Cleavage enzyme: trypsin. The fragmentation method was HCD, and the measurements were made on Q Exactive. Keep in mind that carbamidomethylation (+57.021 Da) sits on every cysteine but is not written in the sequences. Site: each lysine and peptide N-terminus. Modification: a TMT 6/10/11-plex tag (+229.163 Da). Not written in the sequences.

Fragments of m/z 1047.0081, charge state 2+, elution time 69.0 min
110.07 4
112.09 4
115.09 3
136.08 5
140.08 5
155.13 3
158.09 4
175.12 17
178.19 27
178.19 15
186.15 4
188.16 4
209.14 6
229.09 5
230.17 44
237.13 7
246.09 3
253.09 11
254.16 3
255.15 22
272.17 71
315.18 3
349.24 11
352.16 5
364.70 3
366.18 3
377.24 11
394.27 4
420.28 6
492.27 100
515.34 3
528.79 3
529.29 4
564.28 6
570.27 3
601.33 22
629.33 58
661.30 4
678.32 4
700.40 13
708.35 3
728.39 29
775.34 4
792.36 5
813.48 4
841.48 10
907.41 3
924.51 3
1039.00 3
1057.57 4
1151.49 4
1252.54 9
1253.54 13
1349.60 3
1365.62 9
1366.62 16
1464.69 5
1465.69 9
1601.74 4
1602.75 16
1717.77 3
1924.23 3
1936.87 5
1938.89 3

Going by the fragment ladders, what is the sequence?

The neutral mass is 2092.002 Da for the 2+ precursor at m/z 1047.0081.

Take water plus a proton (19.018) as the start and read the y series from the C-terminus:
y1 175.12: +156.10 = R
y2 272.17: +97.05 = P
y4 564.28: +292.11 = maybe E + Y; order not shown
y5 678.32: +114.04 = N
y6 792.36: +114.04 = N
y? 1151.49: +359.13 = a gap that this step does not resolve
y? 1252.54: +101.05 = T
y? 1365.62: +113.08 = L/I
y? 1464.69: +99.07 = V
y? 1601.74: +137.05 = H
Difference between MH+ and the last y ion: 491.27 = maybe D + F, after taking off the terminal +229.16; order not shown

b ions read from the N-terminal end; the starting point is a proton (1.007):
b1 377.24: +376.23 = F with the terminal +229.16
b2 492.27: +115.03 = D
b3 629.33: +137.06 = H
b4 728.39: +99.06 = V
b5 841.48: +113.09 = L/I

These steps get as far as FDHVLT<gap 359.13>NN<gap 292.11>PR, leaving the gaps open. L = Leu or Ile.

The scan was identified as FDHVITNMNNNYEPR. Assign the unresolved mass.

The gap of 359.13 is NMN, calculated 359.126.
The gap of 292.11 is YE, calculated 292.106.
Peptide mass: 2092.000 Da (calculated).

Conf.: high
Fragment ions: 175.12 y1, 272.17 y2, 564.28 y4, 678.32 y5, 792.36 y6, 1151.49 y9, 1252.54 y10, 1365.62 y11, 1464.69 y12, 1601.74 y13, 377.24 b1, 492.27 b2, 629.33 b3, 728.39 b4, 841.48 b5, 528.79 b7++, 708.35 b10++, 158.09 y1-NH3, 254.16 y2-H2O, 255.15 y2-NH3, 661.30 y5-NH3, 775.34 y6-NH3, 924.51 b6-H2O, 349.24 a1, 601.33 a3, 700.40 a4, 813.48 a5, 209.14 int. HV-CO, 229.09 int. NN, 237.13 int. HV, 246.09 int. NM, 253.09 int. DH, 352.16 int. DHV, 110.07 Imm-H, 112.09 Imm-R-NH3, 136.08 Imm-Y, 230.17 tag ion, 529.29 b7++ iso1, 1253.54 y10 iso1